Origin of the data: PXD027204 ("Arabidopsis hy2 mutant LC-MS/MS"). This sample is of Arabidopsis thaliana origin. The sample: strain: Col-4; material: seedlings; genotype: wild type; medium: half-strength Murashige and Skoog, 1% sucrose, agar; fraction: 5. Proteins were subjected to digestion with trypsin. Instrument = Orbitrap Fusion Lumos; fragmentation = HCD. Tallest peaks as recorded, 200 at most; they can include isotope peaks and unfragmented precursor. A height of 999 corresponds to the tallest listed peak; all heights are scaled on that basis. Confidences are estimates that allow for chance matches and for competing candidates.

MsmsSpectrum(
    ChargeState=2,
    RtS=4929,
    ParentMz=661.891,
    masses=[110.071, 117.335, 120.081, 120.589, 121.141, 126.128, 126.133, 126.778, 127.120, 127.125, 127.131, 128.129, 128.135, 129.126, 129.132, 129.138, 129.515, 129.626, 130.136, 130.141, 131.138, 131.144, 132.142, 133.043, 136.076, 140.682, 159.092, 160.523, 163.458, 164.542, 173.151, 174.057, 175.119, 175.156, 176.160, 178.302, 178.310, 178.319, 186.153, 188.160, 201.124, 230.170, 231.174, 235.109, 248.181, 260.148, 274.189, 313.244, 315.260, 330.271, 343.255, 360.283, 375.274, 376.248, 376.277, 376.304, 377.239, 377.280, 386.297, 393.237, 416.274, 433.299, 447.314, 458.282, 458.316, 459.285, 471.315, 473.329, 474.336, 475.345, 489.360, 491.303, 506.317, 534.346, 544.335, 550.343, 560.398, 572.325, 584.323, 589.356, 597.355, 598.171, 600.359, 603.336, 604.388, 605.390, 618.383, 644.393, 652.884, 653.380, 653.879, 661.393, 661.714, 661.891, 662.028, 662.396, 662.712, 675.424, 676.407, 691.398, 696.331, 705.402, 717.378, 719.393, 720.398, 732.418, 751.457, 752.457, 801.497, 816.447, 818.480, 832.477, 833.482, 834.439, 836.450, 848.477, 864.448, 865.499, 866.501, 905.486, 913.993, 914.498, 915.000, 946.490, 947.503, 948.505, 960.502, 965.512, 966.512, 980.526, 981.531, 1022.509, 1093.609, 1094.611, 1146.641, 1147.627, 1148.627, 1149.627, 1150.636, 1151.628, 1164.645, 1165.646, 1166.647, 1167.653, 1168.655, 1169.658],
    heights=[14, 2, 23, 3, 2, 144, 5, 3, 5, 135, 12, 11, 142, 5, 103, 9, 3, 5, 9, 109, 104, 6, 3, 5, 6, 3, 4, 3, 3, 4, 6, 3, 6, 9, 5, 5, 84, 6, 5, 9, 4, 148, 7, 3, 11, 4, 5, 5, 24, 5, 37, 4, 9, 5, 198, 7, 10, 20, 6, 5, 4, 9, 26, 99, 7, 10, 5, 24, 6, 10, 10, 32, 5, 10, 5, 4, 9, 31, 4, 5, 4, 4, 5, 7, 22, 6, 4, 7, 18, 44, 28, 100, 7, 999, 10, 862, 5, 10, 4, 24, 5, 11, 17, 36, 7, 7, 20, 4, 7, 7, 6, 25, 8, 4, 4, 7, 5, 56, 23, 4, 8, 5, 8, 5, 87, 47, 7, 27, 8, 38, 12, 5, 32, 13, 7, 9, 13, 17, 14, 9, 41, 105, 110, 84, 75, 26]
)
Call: (+229.16)-LDNFLDK(+229.16)
Certainty: 99%
Modified residues: a TMT 6/10/11-plex tag on the N-terminus and a TMT 6/10/11-plex tag on K7; Chemical formula: C55[13C]8H101N11[15N]2O17; Measured neutral mass: 1321.767 Da
Assignments: 120.081 is imm. F, 126.128 is tag reporter, 126.133 is tag reporter, 127.120 is tag reporter, 127.125 is tag reporter, 127.131 is tag reporter, 128.129 is tag reporter, 128.135 is tag reporter, 129.126 is tag reporter, 129.132 is tag reporter, 129.138 is tag reporter, 130.136 is tag reporter, 130.141 is tag reporter, 131.138 is tag reporter, 131.144 is tag reporter, 132.142 is tag reporter 13C, 230.170 is cleaved tag, 231.174 is cleaved tag 13C, 315.260 is a1, 343.255 is b1, 376.277 is y1, 377.280 is y1 13C, 458.282 is b2, 459.285 is b2 13C, 491.303 is y2, 544.335 is a3, 572.325 is b3, 604.388 is y3, 605.390 is y3 13C, 652.884 is parent-H2O++, 653.380 is parent-NH3++, 653.879 is parent-NH3++ 13C, 661.891 is parent++, 662.396 is parent++ 13C, 691.398 is a4, 719.393 is b4, 720.398 is b4 13C, 751.457 is y4, 752.457 is y4 13C, 832.477 is b5, 833.482 is b5 13C, 848.477 is y5-NH3, 865.499 is y5, 866.501 is y5 13C, 947.503 is b6, 948.505 is b6 13C, 980.526 is y6, 981.531 is y6 13C
Likely interfering peptide: (+229.16)-FPENFTGC(+57.02)QDLAK(+229.16), 3+, precursor 662.35. Ions: 447.314 is y2, 560.398 is y3, 603.336 is b3, 675.424 is y4, 717.378 is b4, 864.448 is b5, 1022.509 is b7